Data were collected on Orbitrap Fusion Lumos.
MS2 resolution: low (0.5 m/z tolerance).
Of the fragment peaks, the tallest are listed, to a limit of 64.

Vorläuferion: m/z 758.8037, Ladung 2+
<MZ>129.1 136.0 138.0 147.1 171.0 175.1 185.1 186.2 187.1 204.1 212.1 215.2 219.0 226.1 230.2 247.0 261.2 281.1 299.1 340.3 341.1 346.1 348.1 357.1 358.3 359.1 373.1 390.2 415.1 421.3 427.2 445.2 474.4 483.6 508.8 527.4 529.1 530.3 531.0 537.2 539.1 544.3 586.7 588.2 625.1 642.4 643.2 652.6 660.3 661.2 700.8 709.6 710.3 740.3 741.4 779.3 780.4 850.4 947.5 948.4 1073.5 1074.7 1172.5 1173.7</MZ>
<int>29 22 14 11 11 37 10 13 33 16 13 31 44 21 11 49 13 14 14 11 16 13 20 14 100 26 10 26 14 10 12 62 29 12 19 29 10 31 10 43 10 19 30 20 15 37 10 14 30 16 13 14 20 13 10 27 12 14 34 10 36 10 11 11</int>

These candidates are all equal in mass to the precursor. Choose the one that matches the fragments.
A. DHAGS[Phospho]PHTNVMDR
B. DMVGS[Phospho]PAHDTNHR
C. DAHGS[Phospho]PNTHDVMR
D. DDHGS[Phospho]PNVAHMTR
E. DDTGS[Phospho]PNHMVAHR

DMVGS[Phospho]PAHDTNHR, labeled B.

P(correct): 99%
Fragment matches: 175.1 -> y1 | 219.0 -> a2 | 247.0 -> b2 | 346.1 -> b3 | 390.2 -> y6^2+ | 474.4 -> y8^2+ | 527.4 -> y4 | 537.2 -> y10-H3PO4^2+ or b10-H2O^2+ | 642.4 -> y5 | 643.2 -> y5 isotope | 779.3 -> y6 | 780.4 -> y6 isotope | 850.4 -> y7 | 947.5 -> y8 | 948.4 -> y8 isotope | 1073.5 -> y10-H3PO4 | 1172.5 -> y11-H3PO4